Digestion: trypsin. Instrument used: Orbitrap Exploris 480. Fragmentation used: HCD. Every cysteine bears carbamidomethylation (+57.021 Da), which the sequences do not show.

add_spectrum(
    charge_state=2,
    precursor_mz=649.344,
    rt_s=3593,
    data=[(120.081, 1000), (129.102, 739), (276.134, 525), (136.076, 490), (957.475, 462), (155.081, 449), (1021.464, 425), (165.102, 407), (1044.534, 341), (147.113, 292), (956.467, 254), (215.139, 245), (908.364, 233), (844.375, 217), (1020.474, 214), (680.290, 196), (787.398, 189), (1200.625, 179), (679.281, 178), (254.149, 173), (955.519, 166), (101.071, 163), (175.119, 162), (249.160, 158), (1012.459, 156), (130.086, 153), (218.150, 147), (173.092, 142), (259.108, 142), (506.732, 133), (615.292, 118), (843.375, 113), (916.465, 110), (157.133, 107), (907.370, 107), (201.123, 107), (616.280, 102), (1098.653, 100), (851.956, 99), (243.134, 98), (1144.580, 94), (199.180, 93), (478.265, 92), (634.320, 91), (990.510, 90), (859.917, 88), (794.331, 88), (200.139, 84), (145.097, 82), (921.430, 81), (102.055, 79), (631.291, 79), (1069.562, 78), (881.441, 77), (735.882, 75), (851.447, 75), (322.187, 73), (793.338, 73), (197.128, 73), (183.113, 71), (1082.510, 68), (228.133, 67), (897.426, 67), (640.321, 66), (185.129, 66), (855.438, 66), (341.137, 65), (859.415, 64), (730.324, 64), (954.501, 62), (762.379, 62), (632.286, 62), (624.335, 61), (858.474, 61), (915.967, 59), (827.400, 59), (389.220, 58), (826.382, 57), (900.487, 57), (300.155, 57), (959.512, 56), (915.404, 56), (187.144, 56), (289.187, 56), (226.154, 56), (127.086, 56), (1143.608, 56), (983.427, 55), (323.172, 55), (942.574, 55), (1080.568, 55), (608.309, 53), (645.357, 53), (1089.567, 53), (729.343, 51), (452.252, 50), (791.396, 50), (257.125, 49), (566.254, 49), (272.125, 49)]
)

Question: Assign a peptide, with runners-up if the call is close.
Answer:
1. PGVSGIYTAYAAK (confident)

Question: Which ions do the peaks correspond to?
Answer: 127.086: a2 | 129.102: y1-H2O | 130.086: y1-NH3 | 136.076: Y immonium | 147.113: y1 | 155.081: b2 | 200.139: y2-H2O | 201.123: y2-NH3 | 218.150: y2 | 226.154: a3 | 254.149: b3 | 289.187: y3 | 323.172: b4-H2O | 452.252: y4 | 624.335: y6 | 787.398: y7 | 900.487: y8 | 1044.534: y10 | 1143.608: y11 | 1200.625: y12

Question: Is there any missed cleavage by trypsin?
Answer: No, none.

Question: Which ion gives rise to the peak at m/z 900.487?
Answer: The peak at m/z 900.487 is the ion y8, which here means the last 8 residues (IYTAYAAK), charge 1+.

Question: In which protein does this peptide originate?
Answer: Saccharopine dehydrogenase (BT_4612, Q89YW9, Bacteroides thetaiotaomicron), residues 141 to 153 (shared; other genes: 6).